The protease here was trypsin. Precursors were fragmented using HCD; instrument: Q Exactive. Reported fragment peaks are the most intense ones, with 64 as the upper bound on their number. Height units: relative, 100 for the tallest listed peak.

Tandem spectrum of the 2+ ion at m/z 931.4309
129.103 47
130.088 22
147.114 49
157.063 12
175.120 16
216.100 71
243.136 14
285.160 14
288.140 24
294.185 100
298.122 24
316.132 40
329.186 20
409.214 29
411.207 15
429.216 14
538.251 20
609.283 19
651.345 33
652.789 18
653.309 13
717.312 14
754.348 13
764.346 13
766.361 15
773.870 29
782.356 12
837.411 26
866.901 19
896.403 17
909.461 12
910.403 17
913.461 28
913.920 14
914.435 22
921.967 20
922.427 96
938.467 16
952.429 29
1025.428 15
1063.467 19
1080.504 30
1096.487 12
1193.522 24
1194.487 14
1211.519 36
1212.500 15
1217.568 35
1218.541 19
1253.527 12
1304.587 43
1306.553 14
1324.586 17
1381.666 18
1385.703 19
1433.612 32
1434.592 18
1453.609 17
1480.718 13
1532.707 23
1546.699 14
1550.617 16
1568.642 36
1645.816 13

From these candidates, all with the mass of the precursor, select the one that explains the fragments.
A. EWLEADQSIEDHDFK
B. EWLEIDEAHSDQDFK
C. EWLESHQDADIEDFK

Best fit: C
Matched b and y ions per candidate: 13 for A, 13 for B and 26 for C.

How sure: firm, 99%
Fragment assignments:
m/z 129.10: y1-H2O
m/z 130.09: y1-NH3
m/z 147.11: y1
m/z 243.14: LE internal
m/z 288.14: a2
m/z 294.19: y2
m/z 298.12: b2-H2O
m/z 316.13: b2
m/z 409.21: y3
m/z 411.21: b3-H2O
m/z 429.22: b3
m/z 538.25: y4
m/z 609.28: y10++
m/z 651.35: y5
m/z 652.79: y11++
m/z 717.31: y12++
m/z 764.35: b6-H2O
m/z 766.36: y6
m/z 773.87: y13++
m/z 782.36: b6
m/z 837.41: y7
m/z 866.90: y14++
m/z 910.40: b7
m/z 922.43: precursor-H2O++
m/z 952.43: y8
m/z 1025.43: b8
m/z 1063.47: y9-NH3
m/z 1080.50: y9
m/z 1096.49: b9
m/z 1194.49: b10-NH3
m/z 1211.52: b10
m/z 1217.57: y10
m/z 1304.59: y11
m/z 1306.55: b11-H2O
m/z 1324.59: b11
m/z 1433.61: y12
m/z 1453.61: b12
m/z 1546.70: y13
m/z 1550.62: b13-H2O
m/z 1568.64: b13